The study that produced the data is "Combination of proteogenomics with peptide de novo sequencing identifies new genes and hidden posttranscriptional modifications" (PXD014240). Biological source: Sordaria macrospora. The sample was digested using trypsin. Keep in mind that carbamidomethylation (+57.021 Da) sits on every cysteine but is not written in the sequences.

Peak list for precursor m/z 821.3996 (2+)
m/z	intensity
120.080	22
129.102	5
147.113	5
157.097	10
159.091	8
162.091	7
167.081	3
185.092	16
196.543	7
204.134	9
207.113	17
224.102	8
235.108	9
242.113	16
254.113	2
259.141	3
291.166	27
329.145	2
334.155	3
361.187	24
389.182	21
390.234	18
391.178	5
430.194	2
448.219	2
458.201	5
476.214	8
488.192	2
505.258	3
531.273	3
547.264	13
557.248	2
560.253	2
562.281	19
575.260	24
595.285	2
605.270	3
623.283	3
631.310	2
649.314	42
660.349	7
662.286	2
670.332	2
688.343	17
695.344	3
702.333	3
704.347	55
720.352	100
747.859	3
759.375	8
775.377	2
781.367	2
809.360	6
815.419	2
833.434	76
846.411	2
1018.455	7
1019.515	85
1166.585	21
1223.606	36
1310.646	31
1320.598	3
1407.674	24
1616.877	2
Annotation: 147.113 (y1); 204.134 (y2); 291.166 (y3); 390.234 (y4); 505.258 (y5); 562.281 (y6); 649.314 (y7); 720.352 (y8); 833.434 (y9); 1019.515 (y10); 1166.585 (y11); 1223.606 (y12); 1310.646 (y13); 1407.674 (y14); 704.347 (y14²⁺); 747.859 (y15²⁺); 235.108 (b2); 476.214 (b5); 623.283 (b6); 809.360 (b7); 129.102 (y1-H2O); 631.310 (y7-H2O); 702.333 (y8-H2O); 815.419 (y9-H2O); 695.344 (y14-H2O²⁺); 458.201 (b5-H2O); 605.270 (b6-H2O); 207.113 (a2); 448.219 (a5); 595.285 (a6); 781.367 (a7); 157.097 (internal SP-CO); 167.081 (internal SP-H2O); 185.092 (internal SP); 224.102 (internal PSG-H2O); 242.113 (internal PSG); 329.145 (internal SPSG); 334.155 (internal FW); 389.182 (internal PSGF); 391.178 (internal GFW); 575.260 (internal PSGFW); 688.343 (internal PSGFWI); 120.080 (immonium F); 159.091 (immonium W)
Possible peptides:
#1 FSPSGFWIASGDVSGK 99%
Calculated monoisotopic mass: 1640.7835 Da
Error: +0.7 ppm
Protein match: Anaphase-promoting complex subunit 4-like WD40 domain-containing protein (SMACR_06119, A0A8S8ZWC2)
Position in protein: 66-81
Order not fixed by the main ion series: none